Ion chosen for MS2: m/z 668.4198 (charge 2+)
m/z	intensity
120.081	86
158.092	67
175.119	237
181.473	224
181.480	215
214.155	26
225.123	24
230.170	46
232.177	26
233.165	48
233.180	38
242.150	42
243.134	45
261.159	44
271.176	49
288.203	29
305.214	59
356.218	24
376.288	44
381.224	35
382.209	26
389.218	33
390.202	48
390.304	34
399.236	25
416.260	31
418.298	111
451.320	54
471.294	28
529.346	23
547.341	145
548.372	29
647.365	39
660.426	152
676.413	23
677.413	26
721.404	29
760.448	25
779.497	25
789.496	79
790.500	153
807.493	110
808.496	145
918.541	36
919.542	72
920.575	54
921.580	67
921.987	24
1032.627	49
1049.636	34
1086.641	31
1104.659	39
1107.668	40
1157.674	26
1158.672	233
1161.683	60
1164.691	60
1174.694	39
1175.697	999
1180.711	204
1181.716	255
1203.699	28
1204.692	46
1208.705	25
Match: [TMTpro]-LELFLQLR - 0.99
Mods: a TMTpro tag on the N-terminus | Explained intensity: 28% | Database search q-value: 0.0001 | Stretches of unproven order: none
Peak annotations: immonium F (120.081); y1-NH3 (158.092); y1 (175.119); y2-NH3 (271.176); y2 (288.203); whole tag (305.214); int(FLQ) (389.218); int(ELF) (390.202); a1 (390.304); y3-NH3 (399.236); y3 (416.260); b1 (418.298); y4 (529.346); b2 (547.341); b3 (660.426); y5 (676.413); a4 (779.497); y6 (789.496); b4 (807.493); y7 (918.541); b5 (920.575)

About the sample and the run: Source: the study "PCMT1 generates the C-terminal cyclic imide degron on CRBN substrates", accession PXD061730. The study's record names Homo sapiens and Mus musculus. Experimental condition: run type: fraction series; material: hippocampus; tmt channels: wild type and Crbn knockout mice (4 each); fraction: 14. Protease: trypsin. Acquired on Orbitrap Eclipse with HCD.